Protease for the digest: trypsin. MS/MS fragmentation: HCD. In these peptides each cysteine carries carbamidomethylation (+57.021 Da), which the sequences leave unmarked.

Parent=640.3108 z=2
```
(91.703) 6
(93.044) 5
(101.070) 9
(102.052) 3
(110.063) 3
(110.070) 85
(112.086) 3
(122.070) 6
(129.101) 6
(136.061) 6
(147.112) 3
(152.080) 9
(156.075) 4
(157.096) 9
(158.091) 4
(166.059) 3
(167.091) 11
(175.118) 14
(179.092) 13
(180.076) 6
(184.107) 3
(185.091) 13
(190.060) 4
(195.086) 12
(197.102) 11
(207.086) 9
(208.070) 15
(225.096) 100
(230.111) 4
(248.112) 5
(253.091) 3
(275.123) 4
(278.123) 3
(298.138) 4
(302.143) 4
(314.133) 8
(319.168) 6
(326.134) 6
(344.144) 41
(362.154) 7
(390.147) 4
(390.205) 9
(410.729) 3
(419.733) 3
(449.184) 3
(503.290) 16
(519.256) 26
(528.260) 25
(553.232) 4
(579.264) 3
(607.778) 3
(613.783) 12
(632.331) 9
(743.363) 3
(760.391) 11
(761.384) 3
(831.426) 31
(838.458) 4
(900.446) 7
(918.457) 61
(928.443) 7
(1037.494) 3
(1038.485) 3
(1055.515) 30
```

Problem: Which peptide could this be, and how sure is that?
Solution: {"SHHSAQELAGSR": "high, 99%"}

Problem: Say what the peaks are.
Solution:
175.118 y1 +R
319.168 y3 +GS
390.205 y4 +A
503.290 y5 +L
632.331 y6 +E
760.391 y7 +Q
831.426 y8 +A
918.457 y9 +S
1055.515 y10 +H
528.260 y10²⁺
225.096 b2 +SH
362.154 b3 +H
449.184 b4 +S
158.091 y1-NH3
302.143 y3-NH3
743.363 y7-NH3
900.446 y9-H2O
1038.485 y10-NH3
519.256 y10-H2O²⁺
207.086 b2-H2O
344.144 b3-H2O
197.102 a2
275.123 int. HH
101.070 immonium Q
110.070 immonium H
112.086 immonium R-NH3

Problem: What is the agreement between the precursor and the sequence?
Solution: Calculation gives m/z 640.3105, hence an error of +0.4 ppm.